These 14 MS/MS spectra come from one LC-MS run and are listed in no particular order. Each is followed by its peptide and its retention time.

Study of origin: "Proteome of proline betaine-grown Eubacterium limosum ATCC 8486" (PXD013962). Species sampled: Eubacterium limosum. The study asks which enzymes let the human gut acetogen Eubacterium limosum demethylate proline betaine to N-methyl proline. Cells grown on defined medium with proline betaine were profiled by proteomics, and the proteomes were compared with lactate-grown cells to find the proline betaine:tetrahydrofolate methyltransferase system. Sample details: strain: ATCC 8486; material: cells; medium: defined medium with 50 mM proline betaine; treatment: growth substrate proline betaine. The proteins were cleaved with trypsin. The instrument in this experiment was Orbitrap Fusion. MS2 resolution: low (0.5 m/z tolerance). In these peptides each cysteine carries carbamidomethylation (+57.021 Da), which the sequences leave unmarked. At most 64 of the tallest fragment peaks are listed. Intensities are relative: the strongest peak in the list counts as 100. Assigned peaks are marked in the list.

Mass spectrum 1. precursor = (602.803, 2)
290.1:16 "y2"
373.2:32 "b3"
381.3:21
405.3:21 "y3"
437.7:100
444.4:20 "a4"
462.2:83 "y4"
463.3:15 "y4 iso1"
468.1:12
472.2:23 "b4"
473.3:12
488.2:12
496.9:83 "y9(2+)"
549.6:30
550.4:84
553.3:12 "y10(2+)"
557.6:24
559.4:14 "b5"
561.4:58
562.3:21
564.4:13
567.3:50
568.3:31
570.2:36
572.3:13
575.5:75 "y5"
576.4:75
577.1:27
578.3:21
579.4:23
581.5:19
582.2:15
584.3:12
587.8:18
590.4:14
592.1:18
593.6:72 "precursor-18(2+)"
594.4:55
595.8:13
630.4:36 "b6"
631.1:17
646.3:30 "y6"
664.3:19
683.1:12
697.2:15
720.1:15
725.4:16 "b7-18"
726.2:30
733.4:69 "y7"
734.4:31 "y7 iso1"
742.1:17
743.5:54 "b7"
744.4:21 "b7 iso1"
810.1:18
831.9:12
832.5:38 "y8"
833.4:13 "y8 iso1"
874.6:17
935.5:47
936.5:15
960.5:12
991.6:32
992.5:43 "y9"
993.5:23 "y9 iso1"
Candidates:
- VLCVSALGDDR - 0.99
RT: 25.4 min

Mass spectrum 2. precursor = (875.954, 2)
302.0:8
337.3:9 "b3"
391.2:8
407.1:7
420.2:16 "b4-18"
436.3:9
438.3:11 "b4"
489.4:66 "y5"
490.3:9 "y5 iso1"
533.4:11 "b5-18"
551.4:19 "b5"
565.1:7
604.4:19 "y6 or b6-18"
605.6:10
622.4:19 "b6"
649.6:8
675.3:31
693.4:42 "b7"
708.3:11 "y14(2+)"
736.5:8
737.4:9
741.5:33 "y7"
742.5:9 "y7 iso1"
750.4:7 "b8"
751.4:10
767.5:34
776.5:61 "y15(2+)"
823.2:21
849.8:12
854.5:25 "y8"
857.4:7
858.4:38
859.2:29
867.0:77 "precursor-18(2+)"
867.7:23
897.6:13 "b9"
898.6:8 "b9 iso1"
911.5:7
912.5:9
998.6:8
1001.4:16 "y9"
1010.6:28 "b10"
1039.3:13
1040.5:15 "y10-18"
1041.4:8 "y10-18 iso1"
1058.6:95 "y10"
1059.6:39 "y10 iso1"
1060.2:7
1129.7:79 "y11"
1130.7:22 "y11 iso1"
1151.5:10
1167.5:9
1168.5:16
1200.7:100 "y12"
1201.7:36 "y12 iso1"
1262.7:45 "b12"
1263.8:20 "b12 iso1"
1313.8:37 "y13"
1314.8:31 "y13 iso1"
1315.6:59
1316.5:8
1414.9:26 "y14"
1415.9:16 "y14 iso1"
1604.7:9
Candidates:
- AQHTLAAGFLHDGGSIR - 0.99
RT: 24.1 min

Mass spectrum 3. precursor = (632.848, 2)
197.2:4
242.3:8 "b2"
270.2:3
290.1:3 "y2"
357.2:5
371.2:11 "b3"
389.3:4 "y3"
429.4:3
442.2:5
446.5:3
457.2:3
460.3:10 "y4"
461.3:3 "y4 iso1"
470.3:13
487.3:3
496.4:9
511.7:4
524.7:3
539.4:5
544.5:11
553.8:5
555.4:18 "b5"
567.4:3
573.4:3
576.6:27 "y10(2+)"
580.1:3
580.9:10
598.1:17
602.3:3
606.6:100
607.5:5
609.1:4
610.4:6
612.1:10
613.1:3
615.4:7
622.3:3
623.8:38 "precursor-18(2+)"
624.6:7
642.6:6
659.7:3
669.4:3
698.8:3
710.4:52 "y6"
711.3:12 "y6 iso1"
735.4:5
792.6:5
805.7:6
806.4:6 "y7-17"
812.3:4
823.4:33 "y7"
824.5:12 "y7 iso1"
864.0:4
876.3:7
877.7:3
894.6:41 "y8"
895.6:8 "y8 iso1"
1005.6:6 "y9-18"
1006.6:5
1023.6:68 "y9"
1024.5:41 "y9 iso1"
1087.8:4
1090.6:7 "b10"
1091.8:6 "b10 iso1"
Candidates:
- IKEALSYAVDR - 0.99
RT: 22.1 min

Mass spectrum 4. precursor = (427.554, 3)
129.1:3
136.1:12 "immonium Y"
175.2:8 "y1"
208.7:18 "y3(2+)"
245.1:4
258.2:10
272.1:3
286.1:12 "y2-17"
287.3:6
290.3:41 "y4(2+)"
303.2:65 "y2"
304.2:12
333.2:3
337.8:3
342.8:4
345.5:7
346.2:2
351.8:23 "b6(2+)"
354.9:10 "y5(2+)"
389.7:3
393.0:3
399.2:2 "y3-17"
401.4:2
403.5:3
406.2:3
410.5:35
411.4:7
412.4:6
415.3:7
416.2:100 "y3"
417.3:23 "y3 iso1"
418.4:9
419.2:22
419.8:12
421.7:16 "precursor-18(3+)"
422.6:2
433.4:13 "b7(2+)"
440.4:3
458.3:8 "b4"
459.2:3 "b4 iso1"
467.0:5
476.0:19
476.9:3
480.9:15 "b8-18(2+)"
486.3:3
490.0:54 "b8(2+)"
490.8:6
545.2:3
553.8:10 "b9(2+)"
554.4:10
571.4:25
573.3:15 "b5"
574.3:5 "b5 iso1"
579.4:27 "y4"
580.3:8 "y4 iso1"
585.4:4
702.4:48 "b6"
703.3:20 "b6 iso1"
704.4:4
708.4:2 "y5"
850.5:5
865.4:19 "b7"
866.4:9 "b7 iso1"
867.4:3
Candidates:
- KSELDEYLQR - 0.99
RT: 24.2 min

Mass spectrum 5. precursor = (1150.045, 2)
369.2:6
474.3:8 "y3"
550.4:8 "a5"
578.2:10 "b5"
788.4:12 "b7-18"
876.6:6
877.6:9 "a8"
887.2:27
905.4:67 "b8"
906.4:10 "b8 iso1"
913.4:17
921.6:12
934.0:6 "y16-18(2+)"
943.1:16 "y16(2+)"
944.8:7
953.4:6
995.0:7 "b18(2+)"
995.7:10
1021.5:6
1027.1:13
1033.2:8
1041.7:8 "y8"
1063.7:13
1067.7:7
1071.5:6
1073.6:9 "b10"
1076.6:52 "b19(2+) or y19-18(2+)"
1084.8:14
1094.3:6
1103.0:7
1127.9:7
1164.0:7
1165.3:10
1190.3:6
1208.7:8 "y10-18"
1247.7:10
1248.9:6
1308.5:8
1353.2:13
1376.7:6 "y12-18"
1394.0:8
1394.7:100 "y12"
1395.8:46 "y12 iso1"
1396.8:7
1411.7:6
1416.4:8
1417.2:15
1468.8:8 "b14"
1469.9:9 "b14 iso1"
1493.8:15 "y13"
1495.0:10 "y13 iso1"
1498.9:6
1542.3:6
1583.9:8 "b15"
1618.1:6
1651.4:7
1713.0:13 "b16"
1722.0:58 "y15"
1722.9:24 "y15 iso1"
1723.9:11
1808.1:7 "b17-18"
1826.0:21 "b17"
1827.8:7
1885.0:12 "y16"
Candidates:
- EEGVYPMVPAGKPIDEIYYE - 0.99
RT: 33.9 min

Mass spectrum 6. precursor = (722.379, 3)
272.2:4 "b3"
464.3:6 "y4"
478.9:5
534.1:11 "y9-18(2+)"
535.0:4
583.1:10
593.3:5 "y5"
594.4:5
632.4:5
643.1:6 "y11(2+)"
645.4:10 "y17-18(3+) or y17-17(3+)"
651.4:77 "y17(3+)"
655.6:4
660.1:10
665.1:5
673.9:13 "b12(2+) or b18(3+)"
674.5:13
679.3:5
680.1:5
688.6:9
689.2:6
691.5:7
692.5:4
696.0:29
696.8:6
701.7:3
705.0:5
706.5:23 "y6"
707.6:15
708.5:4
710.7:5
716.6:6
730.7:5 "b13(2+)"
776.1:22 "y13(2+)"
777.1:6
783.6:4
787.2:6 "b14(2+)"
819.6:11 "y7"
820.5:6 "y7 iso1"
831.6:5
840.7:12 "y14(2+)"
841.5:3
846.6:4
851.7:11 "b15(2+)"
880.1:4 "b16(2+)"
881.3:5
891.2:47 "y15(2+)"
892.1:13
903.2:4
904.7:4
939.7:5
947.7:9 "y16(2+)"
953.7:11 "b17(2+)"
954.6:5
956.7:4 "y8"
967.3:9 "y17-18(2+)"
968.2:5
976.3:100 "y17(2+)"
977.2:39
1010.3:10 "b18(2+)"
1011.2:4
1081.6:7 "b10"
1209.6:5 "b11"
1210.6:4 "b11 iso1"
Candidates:
- TLGLTEHEAEQHIIEGFLK - 0.99
RT: 31.8 min

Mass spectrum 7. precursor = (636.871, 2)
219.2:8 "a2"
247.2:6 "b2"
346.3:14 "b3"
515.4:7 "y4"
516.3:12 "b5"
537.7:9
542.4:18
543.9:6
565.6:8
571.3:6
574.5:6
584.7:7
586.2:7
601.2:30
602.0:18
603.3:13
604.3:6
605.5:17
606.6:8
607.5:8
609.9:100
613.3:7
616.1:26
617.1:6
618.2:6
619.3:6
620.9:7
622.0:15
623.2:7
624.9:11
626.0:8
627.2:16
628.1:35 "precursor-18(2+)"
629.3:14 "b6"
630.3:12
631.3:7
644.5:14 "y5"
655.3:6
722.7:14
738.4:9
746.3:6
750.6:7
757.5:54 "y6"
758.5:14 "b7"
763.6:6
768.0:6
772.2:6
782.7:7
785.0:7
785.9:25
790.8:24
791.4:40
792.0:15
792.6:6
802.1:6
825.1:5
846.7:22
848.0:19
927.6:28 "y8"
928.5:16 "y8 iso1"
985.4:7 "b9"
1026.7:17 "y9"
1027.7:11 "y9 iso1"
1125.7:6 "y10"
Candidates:
- M(ox)VVGLLENLLR - 0.99
RT: 36.3 min

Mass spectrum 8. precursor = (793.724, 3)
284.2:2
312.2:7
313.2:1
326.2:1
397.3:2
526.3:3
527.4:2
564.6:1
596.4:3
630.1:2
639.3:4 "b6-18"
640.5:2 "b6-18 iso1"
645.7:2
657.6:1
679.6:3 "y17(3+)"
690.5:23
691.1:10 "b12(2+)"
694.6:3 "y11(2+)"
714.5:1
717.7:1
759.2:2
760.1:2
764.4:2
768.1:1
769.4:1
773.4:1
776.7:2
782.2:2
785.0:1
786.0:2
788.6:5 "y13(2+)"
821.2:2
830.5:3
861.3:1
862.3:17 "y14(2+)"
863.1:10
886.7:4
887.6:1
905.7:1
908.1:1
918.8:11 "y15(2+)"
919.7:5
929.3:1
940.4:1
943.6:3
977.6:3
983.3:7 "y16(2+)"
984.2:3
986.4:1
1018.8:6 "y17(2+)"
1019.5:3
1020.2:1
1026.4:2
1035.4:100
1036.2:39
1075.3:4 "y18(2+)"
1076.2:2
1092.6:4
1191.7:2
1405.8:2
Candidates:
- ETIAEIFGMEMEQRPEIVEK - 0.99
RT: 35.5 min

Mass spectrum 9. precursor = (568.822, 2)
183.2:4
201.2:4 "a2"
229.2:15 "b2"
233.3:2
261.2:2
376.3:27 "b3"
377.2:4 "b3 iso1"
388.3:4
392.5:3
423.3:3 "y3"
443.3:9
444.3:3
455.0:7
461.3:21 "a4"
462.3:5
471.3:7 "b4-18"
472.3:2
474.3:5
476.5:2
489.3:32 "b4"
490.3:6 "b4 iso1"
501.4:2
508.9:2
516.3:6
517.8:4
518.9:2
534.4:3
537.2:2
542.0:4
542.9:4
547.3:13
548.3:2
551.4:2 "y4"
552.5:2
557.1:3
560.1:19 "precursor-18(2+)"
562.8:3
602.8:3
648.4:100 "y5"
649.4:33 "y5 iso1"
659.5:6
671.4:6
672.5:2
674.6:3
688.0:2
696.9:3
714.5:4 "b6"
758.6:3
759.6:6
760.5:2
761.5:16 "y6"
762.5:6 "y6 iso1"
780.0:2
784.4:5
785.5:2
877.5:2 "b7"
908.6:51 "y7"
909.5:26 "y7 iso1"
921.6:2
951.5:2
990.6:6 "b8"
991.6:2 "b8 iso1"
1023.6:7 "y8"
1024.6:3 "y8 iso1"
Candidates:
- IDFLPQYLK - 0.99
RT: 32.7 min

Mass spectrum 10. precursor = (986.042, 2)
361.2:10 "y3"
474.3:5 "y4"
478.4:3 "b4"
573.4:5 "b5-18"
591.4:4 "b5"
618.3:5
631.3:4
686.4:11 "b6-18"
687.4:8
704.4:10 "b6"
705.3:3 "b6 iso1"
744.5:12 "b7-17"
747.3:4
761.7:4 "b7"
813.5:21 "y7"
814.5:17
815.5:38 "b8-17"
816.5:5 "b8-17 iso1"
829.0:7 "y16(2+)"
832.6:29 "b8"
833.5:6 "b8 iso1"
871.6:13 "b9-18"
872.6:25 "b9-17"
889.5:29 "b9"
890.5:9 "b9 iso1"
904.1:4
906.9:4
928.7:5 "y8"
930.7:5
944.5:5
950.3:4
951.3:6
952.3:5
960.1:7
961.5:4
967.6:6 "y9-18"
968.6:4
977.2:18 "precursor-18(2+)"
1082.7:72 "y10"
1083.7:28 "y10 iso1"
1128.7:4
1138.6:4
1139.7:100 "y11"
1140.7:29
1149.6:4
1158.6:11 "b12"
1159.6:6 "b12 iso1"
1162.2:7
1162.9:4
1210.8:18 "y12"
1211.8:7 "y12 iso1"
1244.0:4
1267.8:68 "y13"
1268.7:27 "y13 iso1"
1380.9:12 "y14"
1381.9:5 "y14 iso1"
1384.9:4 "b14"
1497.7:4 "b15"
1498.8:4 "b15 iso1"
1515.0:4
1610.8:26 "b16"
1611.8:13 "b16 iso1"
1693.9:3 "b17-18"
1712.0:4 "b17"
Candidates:
- NTVYLIGAGPGDPELITLK - 0.99
RT: 34.4 min

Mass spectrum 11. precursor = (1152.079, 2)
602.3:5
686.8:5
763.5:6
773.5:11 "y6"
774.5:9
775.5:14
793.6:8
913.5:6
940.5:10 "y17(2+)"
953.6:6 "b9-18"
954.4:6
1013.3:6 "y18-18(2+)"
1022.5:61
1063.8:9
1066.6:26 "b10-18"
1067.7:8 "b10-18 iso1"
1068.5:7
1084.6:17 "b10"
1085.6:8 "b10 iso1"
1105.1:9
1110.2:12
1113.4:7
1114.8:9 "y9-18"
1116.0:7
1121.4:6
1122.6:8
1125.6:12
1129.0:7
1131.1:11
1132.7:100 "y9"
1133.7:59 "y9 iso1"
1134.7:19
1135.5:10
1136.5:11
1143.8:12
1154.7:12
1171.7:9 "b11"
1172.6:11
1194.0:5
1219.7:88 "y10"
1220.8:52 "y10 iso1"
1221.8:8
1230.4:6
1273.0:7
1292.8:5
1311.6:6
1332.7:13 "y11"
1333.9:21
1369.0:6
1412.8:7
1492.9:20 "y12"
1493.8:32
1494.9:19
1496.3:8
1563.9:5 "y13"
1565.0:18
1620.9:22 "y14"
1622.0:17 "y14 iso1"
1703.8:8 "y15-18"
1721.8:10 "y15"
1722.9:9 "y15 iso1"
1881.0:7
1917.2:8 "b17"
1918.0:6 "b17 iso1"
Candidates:
- FIYGTTGACLSPFDSWLVLR - 0.99
RT: 41.9 min

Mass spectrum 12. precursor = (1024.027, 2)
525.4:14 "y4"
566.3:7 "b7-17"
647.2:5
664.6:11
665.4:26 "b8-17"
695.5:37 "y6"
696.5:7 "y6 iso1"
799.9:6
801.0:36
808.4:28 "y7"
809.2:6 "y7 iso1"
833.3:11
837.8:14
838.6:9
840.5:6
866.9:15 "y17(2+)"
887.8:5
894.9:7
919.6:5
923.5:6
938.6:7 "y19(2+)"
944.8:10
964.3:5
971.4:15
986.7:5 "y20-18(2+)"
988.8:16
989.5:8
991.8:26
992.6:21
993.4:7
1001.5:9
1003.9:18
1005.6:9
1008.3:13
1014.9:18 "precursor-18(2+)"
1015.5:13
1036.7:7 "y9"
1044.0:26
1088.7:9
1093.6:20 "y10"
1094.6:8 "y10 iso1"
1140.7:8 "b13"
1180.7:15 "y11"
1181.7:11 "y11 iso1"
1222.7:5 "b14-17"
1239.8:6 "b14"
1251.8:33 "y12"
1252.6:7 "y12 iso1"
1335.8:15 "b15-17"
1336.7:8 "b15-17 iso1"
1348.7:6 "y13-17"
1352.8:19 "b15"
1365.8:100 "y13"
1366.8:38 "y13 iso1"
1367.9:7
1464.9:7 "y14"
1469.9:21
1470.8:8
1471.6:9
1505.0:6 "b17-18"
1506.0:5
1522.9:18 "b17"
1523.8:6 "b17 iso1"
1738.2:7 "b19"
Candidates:
- GNSGGPLVNASGEVIGINTYK - 0.99
RT: 29.5 min

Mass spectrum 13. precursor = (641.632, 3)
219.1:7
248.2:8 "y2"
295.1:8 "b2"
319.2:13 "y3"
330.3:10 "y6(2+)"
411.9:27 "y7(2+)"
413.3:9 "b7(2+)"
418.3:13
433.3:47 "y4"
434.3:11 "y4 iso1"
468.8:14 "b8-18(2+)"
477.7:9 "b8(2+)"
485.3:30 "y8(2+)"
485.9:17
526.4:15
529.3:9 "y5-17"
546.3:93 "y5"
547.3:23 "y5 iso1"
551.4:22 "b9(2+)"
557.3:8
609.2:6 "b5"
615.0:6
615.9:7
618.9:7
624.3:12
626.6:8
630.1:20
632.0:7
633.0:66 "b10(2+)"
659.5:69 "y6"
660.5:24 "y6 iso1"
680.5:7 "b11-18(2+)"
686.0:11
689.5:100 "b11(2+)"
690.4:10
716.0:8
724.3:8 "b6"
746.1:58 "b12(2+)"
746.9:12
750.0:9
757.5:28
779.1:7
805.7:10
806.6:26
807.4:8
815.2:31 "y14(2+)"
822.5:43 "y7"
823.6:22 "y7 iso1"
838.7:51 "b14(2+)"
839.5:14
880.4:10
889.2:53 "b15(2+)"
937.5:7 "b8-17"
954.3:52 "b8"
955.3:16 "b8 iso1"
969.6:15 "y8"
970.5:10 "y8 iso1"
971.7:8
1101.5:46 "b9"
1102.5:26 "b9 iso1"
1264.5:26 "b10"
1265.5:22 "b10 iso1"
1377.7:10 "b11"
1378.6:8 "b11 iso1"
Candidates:
- YMAENDTEFYIINATK - 0.99
RT: 31.9 min

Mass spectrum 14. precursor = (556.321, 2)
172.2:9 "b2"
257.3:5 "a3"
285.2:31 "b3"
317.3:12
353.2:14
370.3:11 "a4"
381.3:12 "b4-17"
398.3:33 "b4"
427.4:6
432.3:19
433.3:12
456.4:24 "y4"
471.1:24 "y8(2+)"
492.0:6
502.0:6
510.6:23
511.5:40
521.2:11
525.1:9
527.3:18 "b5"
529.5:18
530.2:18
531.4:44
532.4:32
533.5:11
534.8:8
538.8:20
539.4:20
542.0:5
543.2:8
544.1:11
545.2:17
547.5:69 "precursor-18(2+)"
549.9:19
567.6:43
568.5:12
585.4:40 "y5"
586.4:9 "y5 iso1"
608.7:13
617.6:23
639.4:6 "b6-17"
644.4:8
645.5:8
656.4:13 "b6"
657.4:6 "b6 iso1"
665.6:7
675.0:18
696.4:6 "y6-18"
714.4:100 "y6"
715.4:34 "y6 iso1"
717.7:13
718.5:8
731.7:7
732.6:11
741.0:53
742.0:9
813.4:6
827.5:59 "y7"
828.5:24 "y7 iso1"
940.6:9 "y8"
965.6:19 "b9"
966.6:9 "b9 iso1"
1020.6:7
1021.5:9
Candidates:
- GNLLEEPVLK - 0.99
RT: 27.6 min